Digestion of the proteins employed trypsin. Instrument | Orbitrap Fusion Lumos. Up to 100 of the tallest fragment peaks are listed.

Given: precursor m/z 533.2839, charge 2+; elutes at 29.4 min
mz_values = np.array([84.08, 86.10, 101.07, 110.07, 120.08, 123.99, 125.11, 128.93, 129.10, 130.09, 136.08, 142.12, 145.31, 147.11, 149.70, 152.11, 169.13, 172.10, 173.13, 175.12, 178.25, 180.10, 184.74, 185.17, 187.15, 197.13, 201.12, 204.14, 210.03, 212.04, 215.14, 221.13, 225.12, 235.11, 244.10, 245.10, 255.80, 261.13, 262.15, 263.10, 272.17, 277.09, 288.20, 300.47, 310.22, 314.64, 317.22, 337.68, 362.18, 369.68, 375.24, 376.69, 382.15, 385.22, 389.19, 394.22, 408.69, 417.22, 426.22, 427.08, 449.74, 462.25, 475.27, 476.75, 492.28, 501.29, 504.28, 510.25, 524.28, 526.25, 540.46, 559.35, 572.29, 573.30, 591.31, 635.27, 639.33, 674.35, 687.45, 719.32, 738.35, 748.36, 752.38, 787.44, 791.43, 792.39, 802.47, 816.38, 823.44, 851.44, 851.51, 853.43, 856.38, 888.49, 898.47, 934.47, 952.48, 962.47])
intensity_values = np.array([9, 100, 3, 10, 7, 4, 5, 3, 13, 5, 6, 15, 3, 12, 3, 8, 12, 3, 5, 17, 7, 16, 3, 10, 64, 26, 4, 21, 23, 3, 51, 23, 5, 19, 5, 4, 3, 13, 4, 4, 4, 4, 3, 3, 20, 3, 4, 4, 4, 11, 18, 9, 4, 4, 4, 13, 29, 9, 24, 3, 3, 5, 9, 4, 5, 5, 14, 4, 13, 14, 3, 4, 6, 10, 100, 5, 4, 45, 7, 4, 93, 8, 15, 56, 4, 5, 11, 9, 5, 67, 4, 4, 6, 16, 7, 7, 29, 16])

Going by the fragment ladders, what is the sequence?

At charge 2+, a precursor m/z of 533.2839 gives a neutral mass of 1064.553 Da.

y ladder as read from the C-terminus, with water plus a proton (19.018) as the base:
y1 175.12: +156.10 = R
y2 288.20: +113.08 = L/I
y3 375.24: +87.04 = S
y4 504.28: +129.04 = E
y5 591.31: +87.03 = S
y6 738.35: +147.04 = M(+15.99)
y7 851.44: +113.09 = L/I
y8 952.48: +101.04 = T
MH+ - last y ion: 113.08 = L/I

Peptide matched to the spectrum: LTLM(ox)SESLR, computed mass 1064.554 Da. Telling L from I takes more than these masses.

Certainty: 0.99
Peak assignments:
imm L/I 86.10
y5 591.31
y6 738.35
y7 851.44
a2 187.15
y7-64 787.44
b2 215.14
y6-64 674.35
y8 952.48
b2-18 197.13
y7^2 426.22
b3-18 310.22
y3 375.24
y1 175.12
y8-64 888.49
y4 504.28
int(LM(ox)) 261.13
y7-64^2 394.22
prec-18^2 524.28
y6^2 369.68
y5-18 573.30
y7-18^2 417.22
y8-18 934.47
prec-64^2 501.29
int(SL-28) 173.13
int(SL) 201.12
y8^2 476.75
y6-64^2 337.68
int(TLM(ox)) 362.18
y2 288.20
Probable co-eluting peptide: DFDKELIGK/2 at m/z 532.78, with y1 147.11, y2 204.14, b2 263.10, y3 317.22, y5 559.35, b5 635.27, y6 687.45, b6 748.36, y7 802.47